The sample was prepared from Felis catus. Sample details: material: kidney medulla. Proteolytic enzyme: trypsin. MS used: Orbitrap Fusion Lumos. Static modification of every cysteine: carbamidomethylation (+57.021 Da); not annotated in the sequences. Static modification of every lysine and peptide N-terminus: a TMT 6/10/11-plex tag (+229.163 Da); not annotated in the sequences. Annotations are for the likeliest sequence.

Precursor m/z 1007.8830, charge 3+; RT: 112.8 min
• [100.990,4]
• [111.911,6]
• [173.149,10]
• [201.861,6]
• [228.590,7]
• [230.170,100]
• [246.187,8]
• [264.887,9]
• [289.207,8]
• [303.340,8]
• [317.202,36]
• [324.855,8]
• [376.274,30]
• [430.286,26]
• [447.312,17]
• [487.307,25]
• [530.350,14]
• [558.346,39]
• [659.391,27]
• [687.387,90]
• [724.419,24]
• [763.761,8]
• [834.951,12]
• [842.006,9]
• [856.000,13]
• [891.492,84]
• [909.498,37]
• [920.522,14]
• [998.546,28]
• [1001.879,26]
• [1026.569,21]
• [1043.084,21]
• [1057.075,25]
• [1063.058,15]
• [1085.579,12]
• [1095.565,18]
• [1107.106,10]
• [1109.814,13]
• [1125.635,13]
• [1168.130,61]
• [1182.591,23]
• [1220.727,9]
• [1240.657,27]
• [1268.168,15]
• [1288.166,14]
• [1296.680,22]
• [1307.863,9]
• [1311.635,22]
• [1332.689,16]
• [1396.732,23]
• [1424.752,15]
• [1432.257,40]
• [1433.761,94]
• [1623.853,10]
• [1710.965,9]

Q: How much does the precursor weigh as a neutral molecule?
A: It is 3020.627 Da, since (m/z − 1.00728) × 3 gives that value.

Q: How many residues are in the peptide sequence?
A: 23 residues in total.

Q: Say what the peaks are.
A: {"intact tag": 230.170, "b5": 687.387, "y13++": 891.492, "y18++": 1168.130, "b4": 558.346, "y7": 909.498, "b1": 317.202, "y1": 376.274, "y15++": 998.546, "a5": 659.391, "b10": 1240.657, "prec-H2O+++": 1001.879, "b2": 430.286, "b3": 487.307, "b16++": 1057.075, "y5": 724.419, "y10": 1182.591, "y11": 1311.635, "y21++": 1296.680, "b8": 1026.569, "y9": 1095.565, "y2": 447.312, "y16++": 1063.058, "y20++": 1268.168, "a4": 530.350, "b13++": 920.522, "b21++": 1288.166, "b9": 1125.635, "b12++": 856.000, "b17++": 1085.579, "y12++": 834.951, "a1": 289.207}

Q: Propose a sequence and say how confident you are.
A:
#1 SLGAEPLEVDLKESGEGQGGYAK: 99%